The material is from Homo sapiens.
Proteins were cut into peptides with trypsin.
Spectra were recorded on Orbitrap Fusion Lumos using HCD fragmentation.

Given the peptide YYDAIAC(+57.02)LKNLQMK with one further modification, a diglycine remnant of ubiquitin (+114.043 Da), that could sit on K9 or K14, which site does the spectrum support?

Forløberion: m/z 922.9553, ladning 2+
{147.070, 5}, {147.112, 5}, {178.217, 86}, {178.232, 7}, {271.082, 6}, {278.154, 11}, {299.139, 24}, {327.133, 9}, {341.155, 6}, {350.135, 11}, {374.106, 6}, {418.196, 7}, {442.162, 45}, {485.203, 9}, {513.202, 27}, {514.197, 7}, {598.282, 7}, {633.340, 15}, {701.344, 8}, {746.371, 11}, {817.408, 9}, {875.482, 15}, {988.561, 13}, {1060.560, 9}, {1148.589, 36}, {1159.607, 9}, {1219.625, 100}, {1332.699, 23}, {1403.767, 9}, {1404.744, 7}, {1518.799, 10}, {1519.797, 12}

So it is K9: YYDAIAC(+57.02)LK(+114.04)NLQMK. It is K9, and not K14, that fits y1 at 147.112 and y2 at 278.154.

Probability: 0.99
Fragment assignments:
- y1, 147.112
- y2, 278.154
- a2, 299.139
- b2, 327.133
- YDA internal, 350.135
- b3, 442.162
- a4, 485.203
- b4, 513.202
- b9-NH3^2, 598.282
- y5, 633.340
- y6, 875.482
- y7, 988.561
- y8, 1148.589
- y9, 1219.625
- y10, 1332.699
- y11, 1403.767
- y12, 1518.799
- y12 isotope, 1519.797